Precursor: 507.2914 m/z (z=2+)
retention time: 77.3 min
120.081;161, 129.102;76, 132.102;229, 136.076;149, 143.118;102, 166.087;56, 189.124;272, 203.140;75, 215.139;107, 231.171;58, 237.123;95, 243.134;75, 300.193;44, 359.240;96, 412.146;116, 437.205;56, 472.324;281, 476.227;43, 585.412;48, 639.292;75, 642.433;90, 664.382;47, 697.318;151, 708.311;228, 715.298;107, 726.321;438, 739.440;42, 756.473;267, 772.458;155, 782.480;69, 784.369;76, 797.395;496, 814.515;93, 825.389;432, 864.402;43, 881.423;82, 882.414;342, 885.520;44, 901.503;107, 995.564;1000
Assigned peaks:
ion	m/z
y1 +L	132.102
y2 +A	203.140
y3 +R	359.240
y4 +L	472.324
y5 +L	585.412
y6 +G	642.433
y7 +N	756.473
y8 +E	885.520
y7-NH3	739.440
b4-NH3	412.146
Best match: QENGLLRAL
How sure: 0.99
Modifications: none; Intensity explained: 20%; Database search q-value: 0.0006; Neutral mass: 1012.568 Da

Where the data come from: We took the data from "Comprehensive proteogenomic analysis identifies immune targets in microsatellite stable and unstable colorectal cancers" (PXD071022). Derived from Homo sapiens. Conditions of this sample: material: primary tumor tissue (large intestine); clinical group: colorectal adenocarcinoma; extract: HLA class I peptides (W6/32 immunoprecipitation). No digest: the peptides were measured without adding a protease. Measurements were performed with Orbitrap Ascend as the instrument.